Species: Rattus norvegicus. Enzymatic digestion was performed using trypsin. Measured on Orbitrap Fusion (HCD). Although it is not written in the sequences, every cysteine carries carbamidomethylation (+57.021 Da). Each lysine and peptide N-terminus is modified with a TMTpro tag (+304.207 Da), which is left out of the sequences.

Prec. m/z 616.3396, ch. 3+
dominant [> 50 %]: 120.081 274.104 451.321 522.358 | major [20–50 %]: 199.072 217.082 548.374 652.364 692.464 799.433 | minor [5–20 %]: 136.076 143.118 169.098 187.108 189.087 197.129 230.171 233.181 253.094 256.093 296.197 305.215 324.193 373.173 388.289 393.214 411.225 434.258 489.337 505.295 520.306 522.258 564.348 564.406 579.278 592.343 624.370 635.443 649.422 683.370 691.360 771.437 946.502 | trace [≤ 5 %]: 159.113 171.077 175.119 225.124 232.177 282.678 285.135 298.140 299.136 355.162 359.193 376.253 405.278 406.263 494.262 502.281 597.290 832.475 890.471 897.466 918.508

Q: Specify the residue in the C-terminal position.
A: Lysine, K.

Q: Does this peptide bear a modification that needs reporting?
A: No modifications to list.

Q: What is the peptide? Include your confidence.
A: EAFFFHDTPK
Reliability: 99%

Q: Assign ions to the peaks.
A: 120.081 -> imm. F | 305.215 -> cleaved tag | 406.263 -> a1 | 434.258 -> b1 | 451.321 -> y1 | 505.295 -> b2 | 548.374 -> y2 | 624.370 -> a3 | 649.422 -> y3 | 652.364 -> b3 | 771.437 -> a4 | 799.433 -> b4 | 918.508 -> a5 | 946.502 -> b5

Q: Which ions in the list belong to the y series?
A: y1, y2 and y3.

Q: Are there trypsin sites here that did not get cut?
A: No site was missed.